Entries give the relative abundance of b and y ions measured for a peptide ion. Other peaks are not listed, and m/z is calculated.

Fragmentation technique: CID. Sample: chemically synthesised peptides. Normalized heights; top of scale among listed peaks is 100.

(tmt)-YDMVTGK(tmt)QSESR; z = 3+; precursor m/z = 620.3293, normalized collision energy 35
262.151(26) = y2+
393.234(4) = b1+
478.226(2) = y4+
482.275(1) = y6++
508.260(34) = b2+
510.785(4) = y7++
561.309(7) = y8++
606.284(15) = y5+
610.843(12) = y9++
627.352(8) = b7++
639.301(9) = b3+
676.364(60) = y10++
691.381(15) = b8++
733.877(11) = y11++
734.897(14) = b9++
738.369(9) = b4+
799.418(100) = b10++
839.417(2) = b5+
842.934(15) = b11++
896.439(1) = b6+
1121.611(1) = y8+

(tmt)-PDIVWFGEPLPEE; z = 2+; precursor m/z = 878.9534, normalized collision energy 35
374.156(72) = y3+
442.250(1) = b2+
487.240(1) = y4+
555.334(3) = b3+
584.293(59) = y5+
654.402(18) = b4+
713.335(3) = y6+
770.357(24) = y7+
840.482(23) = b5+
917.425(20) = y8+
987.550(34) = b6+
1044.572(5) = b7+
1103.504(14) = y9+
1173.614(96) = b8+
1202.573(2) = y10+
1383.751(100) = b10+

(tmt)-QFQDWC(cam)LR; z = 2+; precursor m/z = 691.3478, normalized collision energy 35
288.203(1) = y2+
358.229(10) = b1+
448.234(2) = y3+
505.297(6) = b2+
633.356(7) = b3+
634.313(100) = y4+
748.383(90) = b4+
749.340(40) = y5+
877.398(5) = y6+
934.462(8) = b5+
1024.467(16) = y7+
1094.493(8) = b6+
1207.577(6) = b7+

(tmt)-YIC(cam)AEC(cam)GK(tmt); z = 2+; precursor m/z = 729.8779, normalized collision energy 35
376.276(14) = y1+
393.234(88) = b1+
433.297(25) = y2+
477.223(1) = y6++
506.318(53) = b2+
593.328(73) = y3+
666.348(42) = b3+
722.370(30) = y4+
737.385(12) = b4+
793.408(47) = y5+
866.428(49) = b5+
953.438(100) = y6+
1026.459(13) = b6+
1066.522(77) = y7+
1083.480(7) = b7+

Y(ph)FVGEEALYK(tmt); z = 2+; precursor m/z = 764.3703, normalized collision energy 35
376.276(47) = y1+
391.105(9) = b2+
490.174(9) = b3+
491.276(3) = y6++
519.787(2) = y7++
539.339(70) = y2+
547.195(3) = b4+
569.321(16) = y8++
642.855(3) = y9++
652.423(24) = y3+
676.238(10) = b5+
723.460(100) = y4+
805.280(8) = b6+
852.503(18) = y5+
876.318(16) = b7+
981.545(7) = y6+
989.402(44) = b8+
1038.567(37) = y7+
1137.635(2) = y8+
1152.465(34) = b9+

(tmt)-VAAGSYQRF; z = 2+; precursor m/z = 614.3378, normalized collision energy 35
322.187(5) = y2+
329.239(40) = b1+
400.276(30) = b2+
414.704(4) = y7++
450.246(4) = y3+
471.313(27) = b3+
528.334(23) = b4+
531.798(89) = b8++
615.366(3) = b5+
700.341(6) = y5+
757.363(28) = y6+
778.430(28) = b6+
828.400(34) = y7+
899.437(100) = y8+
906.488(36) = b7+

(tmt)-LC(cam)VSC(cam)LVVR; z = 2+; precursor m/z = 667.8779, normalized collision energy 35
274.187(6) = y2+
343.254(68) = b1+
373.256(7) = y3+
416.739(10) = y7++
486.340(8) = y4+
496.754(1) = y8++
503.285(37) = b2+
602.353(33) = b3+
646.370(27) = y5+
689.385(15) = b4+
733.403(43) = y6+
832.471(37) = y7+
849.416(37) = b5+
962.500(57) = b6+
992.502(100) = y8+
1061.568(58) = b7+
1160.637(37) = b8+

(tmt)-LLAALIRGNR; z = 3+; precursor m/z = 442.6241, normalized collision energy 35
175.119(10) = y1+
251.646(2) = y4++
308.188(3) = y5++
343.254(10) = b1+
346.183(29) = y3+
364.730(3) = y6++
400.248(3) = y7++
435.767(2) = y8++
456.338(12) = b2+
490.845(20) = b7++
492.309(27) = y9++
519.355(3) = b8++
527.375(32) = b3+
576.377(44) = b9++
598.413(100) = b4+
615.369(2) = y5+
711.497(44) = b5+
728.453(2) = y6+
824.581(2) = b6+

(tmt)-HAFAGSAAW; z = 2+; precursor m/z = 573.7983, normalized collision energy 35
205.097(6) = y1+
276.134(9) = y2+
347.171(1) = y3+
357.200(4) = b5++
367.229(2) = b1+
400.716(9) = b6++
436.235(58) = b7++
438.266(3) = b2+
471.753(100) = b8++
491.225(2) = y5+
562.262(5) = y6+
585.335(5) = b3+
656.372(6) = b4+
709.330(2) = y7+
713.393(3) = b5+
780.367(1) = y8+
800.425(5) = b6+
871.462(17) = b7+
942.500(18) = b8+

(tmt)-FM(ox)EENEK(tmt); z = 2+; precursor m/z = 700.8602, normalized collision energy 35
376.276(100) = y1+
377.239(80) = b1+
505.318(22) = y2+
524.274(27) = b2+
619.361(95) = y3+
653.317(45) = b3+
748.404(84) = y4+
782.359(37) = b4+
877.446(43) = y5+
896.402(14) = b5+
1024.482(42) = y6+
1025.445(72) = b6+

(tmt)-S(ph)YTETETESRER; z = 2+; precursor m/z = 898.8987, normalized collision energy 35
304.162(6) = y2+
397.169(12) = b1+
460.263(4) = y3+
547.295(100) = y4+
560.232(2) = b2+
568.763(1) = y9++
619.286(1) = y10++
661.280(2) = b3+
676.337(12) = y5+
700.818(9) = y11++
747.322(3) = b10++
777.385(68) = y6+
790.322(32) = b4+
811.843(36) = b11++
891.370(3) = b5+
906.428(7) = y7+
1007.475(58) = y8+
1020.412(22) = b6+
1121.460(1) = b7+
1136.518(14) = y9+
1237.566(13) = y10+
1250.503(31) = b8+
1400.629(25) = y11+
1493.636(6) = b10+
1622.678(24) = b11+

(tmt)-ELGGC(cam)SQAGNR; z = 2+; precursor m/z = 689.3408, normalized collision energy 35
273.143(2) = y5++
346.183(7) = y3+
359.213(89) = b1+
417.220(11) = y4+
453.696(2) = y9++
472.297(49) = b2+
510.238(2) = y10++
529.318(26) = b3+
545.279(11) = y5+
586.340(29) = b4+
632.311(22) = y6+
746.370(33) = b5+
792.342(13) = y7+
833.402(18) = b6+
849.363(29) = y8+
906.385(95) = y9+
961.461(52) = b7+
1019.469(100) = y10+
1032.498(41) = b8+
1089.520(19) = b9+
1203.562(37) = b10+

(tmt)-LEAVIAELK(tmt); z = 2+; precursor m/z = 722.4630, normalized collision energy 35
343.254(26) = b1+
376.276(37) = y1+
472.297(65) = b2+
489.360(63) = y2+
543.334(77) = b3+
618.402(36) = y3+
642.402(100) = b4+
689.440(82) = y4+
755.486(60) = b5+
802.524(84) = y5+
826.524(37) = b6+
901.592(36) = y6+
955.566(54) = b7+
972.629(44) = y7+
1068.650(18) = b8+
1101.672(36) = y8+